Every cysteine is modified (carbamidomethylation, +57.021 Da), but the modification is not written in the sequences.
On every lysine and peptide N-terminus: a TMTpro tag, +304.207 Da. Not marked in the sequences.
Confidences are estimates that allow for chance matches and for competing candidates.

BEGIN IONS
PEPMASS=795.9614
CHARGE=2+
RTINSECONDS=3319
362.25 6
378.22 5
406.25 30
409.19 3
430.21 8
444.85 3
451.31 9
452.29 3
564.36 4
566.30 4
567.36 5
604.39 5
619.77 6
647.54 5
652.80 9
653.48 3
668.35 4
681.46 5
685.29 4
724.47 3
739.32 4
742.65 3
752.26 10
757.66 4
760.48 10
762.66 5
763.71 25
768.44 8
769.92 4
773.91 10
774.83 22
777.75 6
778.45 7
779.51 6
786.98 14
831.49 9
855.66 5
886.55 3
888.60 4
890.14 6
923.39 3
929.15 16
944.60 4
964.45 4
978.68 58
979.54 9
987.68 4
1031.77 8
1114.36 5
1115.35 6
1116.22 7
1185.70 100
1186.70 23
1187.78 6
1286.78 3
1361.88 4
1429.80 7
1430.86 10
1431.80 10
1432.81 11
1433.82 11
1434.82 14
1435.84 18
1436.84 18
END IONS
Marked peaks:
y13: 1185.70
b1: 406.25
y13 iso1: 1186.70
precursor-18^2+: 786.98
b5: 760.48
y9: 831.49
y4: 430.21
y6: 604.39
a1: 378.22
b4: 647.54
b8: 987.68
y10: 944.60
b7: 888.60
Sequence: TPGSLGAVSSALAR
Estimated probability: 99%
Also possible: none found
PTMs: only the fixed ones | Formula: C62[13C]7H120N18[15N]2O22 | Monoisotopic mass: 1589.9062 Da | Error: +1.3 ppm | Explained intensity: 34% | Taxon: Homo sapiens | Neutral mass: 1589.908 Da | Order taken from the database: P2-S4, G6-A7, A11-R14

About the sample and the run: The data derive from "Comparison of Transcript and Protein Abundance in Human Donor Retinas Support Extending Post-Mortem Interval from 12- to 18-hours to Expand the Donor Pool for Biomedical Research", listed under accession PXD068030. The sample under study is from Homo sapiens. Experimental condition: material: retina (macular punch inferior to fovea); mixed in multiplex: post-mortem interval 12 h and 18 h, 7 donors; fraction: high pH fraction 27% acetonitrile. Proteolytic enzyme: trypsin. Instrument: Orbitrap Eclipse (fragmentation by CID). Fragments were measured at unit resolution, so match them within 0.5 m/z.